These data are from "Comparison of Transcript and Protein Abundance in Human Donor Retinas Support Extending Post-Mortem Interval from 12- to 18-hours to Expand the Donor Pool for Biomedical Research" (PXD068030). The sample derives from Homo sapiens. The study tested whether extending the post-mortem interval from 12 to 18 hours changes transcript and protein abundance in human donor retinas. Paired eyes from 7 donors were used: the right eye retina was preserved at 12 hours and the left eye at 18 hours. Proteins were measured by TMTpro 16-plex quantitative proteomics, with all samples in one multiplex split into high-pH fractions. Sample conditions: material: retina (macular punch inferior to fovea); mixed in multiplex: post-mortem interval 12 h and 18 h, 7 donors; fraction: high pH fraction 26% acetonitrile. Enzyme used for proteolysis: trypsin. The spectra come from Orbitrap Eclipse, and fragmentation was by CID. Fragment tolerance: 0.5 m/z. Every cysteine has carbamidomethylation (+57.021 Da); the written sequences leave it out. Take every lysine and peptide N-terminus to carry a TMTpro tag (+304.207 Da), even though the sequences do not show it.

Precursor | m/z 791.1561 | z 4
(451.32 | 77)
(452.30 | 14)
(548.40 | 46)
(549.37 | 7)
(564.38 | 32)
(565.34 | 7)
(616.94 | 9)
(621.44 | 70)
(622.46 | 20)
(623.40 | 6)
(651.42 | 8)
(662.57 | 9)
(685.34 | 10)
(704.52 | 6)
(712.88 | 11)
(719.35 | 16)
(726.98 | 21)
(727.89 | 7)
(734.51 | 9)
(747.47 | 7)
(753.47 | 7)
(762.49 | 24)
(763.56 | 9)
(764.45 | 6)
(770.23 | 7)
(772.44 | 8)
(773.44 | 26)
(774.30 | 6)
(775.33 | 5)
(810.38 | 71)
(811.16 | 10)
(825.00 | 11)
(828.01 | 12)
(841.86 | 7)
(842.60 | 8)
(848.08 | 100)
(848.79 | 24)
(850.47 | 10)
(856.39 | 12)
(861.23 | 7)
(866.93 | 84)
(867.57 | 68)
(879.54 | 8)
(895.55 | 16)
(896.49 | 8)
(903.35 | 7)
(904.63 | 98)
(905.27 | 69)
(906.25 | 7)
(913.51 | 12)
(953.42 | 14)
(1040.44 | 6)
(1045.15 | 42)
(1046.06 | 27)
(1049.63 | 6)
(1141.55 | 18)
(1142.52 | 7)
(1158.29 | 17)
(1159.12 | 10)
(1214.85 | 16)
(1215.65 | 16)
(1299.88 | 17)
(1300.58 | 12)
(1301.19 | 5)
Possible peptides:
  ACCSLGGEQGQPVHMGDPELLGIK (probable)
PTMs: only the fixed ones
Monoisotopic mass: 3160.5965 Da
Mass error: -0.4 ppm
Intensity explained: 26%
Cleavages seen: 8 of 23
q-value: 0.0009
Neutral mass: 3160.595 Da
Stretches of unproven order: A1-G6, G7-V13, H14-D17, P18-E19
Peak annotations:
  451.32 y1
  621.44 y3
  1045.15 b17++
  564.38 y2
  622.46 y3 isotope
  1299.88 b22++
  1158.29 b19++
  1214.85 b20++
  452.30 y1 isotope
  953.42 b6
  825.00 b13++
  734.51 y4
  565.34 y2 isotope